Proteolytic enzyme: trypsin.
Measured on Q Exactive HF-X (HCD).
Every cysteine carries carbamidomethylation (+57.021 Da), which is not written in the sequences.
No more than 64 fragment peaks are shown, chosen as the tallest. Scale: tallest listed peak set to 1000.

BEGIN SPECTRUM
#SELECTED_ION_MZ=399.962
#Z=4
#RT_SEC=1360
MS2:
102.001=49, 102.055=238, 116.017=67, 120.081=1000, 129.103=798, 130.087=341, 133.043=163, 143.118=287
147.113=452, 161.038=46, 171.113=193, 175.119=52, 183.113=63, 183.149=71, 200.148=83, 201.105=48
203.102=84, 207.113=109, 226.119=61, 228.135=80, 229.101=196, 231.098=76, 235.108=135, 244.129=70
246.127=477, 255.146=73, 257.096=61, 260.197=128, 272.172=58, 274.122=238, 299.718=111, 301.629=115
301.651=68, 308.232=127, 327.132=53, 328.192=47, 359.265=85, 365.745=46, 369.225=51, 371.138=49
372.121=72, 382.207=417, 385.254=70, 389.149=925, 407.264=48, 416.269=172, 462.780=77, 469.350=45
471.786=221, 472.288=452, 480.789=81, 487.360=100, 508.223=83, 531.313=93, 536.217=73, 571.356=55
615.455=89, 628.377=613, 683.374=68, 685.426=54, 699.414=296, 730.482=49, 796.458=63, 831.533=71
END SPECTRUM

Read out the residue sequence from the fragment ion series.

Charge 4+ and m/z 399.962 put the neutral mass of the precursor at 1595.819 Da.

y ladder, read from the C-terminal end, beginning with water plus a proton (19.018):
y1 147.113: +128.095 = K
y2 260.197: +113.084 = L/I
y3 359.265: +99.068 = V
y4 487.360: +128.095 = K
y5 615.455: +128.095 = K
y6 730.482: +115.027 = D
y7 831.533: +101.051 = T
From the final y ion to the whole peptide (MH+): 765.29 = an unresolved gap

The b series is read from the N-terminus and starts from a proton (1.007):
b2 274.122: +273.115 = a gap that fits C(+57.02) + L/I, or S + W (order open)
b3 389.149: +115.027 = D
b4 536.217: +147.068 = F

Across the two ladders, b 536.217 to the complement of y 831.533: 230.08 = a gap that fits E + T (order open)

From these steps alone: <273.115>DF<230.08>TDKKVLK. Mass does not tell L from I, so L stands for either.

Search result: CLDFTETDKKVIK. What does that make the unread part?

273.115 = C[+57.0215]L (calculated 273.115)
230.08 = TE (calculated 230.090)
Its calculated mass is 1595.823 Da, and the precursor gives 1595.819.

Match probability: 99%
Ions assigned:
immonium E: 102.055
immonium F: 120.081
y1-H2O: 129.103
y1-NH3: 130.087
a1: 133.043
y1: 147.113
int TE-CO: 203.102
int TE: 231.098
int DK: 244.129
a2: 246.127
y2: 260.197
b2: 274.122
y5-NH3²⁺: 299.718
y5²⁺: 308.232
y3: 359.265
y6²⁺: 365.745
b3-H2O: 371.138
b3: 389.149
y7-H2O²⁺: 407.264
y7²⁺: 416.269
y4-H2O: 469.350
y8-H2O²⁺: 471.786
y8²⁺: 480.789
y4: 487.360
a4: 508.223
y9²⁺: 531.313
b4: 536.217
y5: 615.455
y6: 730.482
y7: 831.533